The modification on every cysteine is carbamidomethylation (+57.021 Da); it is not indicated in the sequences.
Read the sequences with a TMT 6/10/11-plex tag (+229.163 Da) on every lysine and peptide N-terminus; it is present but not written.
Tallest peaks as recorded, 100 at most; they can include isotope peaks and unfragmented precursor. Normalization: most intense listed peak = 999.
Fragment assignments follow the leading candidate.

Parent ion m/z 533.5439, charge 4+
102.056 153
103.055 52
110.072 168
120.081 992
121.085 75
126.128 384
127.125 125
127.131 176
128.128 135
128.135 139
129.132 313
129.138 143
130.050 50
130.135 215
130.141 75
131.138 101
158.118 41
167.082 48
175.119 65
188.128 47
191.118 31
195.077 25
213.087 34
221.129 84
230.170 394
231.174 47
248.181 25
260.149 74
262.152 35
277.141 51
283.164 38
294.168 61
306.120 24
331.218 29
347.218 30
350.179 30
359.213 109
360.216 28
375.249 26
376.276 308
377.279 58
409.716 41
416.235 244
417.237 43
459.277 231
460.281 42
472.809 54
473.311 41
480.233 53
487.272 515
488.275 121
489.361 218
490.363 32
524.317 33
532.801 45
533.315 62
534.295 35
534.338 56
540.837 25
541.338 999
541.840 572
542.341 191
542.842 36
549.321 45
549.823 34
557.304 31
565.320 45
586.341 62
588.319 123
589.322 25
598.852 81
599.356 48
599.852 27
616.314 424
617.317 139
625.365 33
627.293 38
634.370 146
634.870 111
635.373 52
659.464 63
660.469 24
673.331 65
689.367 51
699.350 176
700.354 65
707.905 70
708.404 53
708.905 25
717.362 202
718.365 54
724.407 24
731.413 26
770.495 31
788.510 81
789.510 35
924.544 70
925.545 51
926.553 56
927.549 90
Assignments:
  376.276 y1
  489.361 y2
  659.464 y4
  788.510 y5
  472.809 y6 2+
  541.338 y7 2+
  598.852 y8 2+
  634.370 y9 2+
  707.905 y10 2+
  359.213 b1
  416.235 b2
  487.272 b3
  616.314 b4
  717.362 b5
  770.495 y5-H2O
  625.365 y9-H2O 2+
  699.350 b5-H2O
  331.218 a1
  459.277 a3
  588.319 a4
  689.367 a5
  294.168 HR internal
  480.233 ADHR internal
  102.056 imm(E)
  110.072 imm(H)
  120.081 imm(F)
  230.170 cleaved tag
  126.128 reporter
  127.125 reporter
  127.131 reporter
  128.128 reporter
  128.135 reporter
  129.132 reporter
  129.138 reporter
  130.135 reporter
  130.141 reporter
  131.138 reporter
  121.085 imm(F) M+1
  231.174 cleaved tag M+1
  360.216 b1 M+1
  377.279 y1 M+1
  417.237 b2 M+1
  460.281 a3 M+1
  473.311 y6 2+ M+1
  488.275 b3 M+1
  490.363 y2 M+1
  541.840 y7 2+ M+1
  542.341 y7 2+ M+2
  542.842 y7 2+ M+3
  589.322 a4 M+1
  599.356 y8 2+ M+1
  599.852 y8 2+ M+2
  617.317 b4 M+1
  634.870 y9 2+ M+1
  635.373 y9 2+ M+2
  660.469 y4 M+1
  700.354 b5-H2O M+1
  708.404 y10 2+ M+1
  708.905 y10 2+ M+2
  718.365 b5 M+1
  789.510 y5 M+1
Sequences that fit:
1. EGAETFADHREGILK (high)
PTMs: only the fixed ones | Mass error: -0.5 ppm | Explained intensity: 85% | Bond coverage: 13 of 14 | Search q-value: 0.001 | Species: Mus musculus | Precursor neutral mass: 2130.146 Da | Order taken from the database: G12-I13

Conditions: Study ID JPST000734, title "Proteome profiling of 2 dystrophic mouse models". The biological source of the sample is Mus musculus. The enzyme used for digestion was trypsin. Acquisition: HCD on Q Exactive.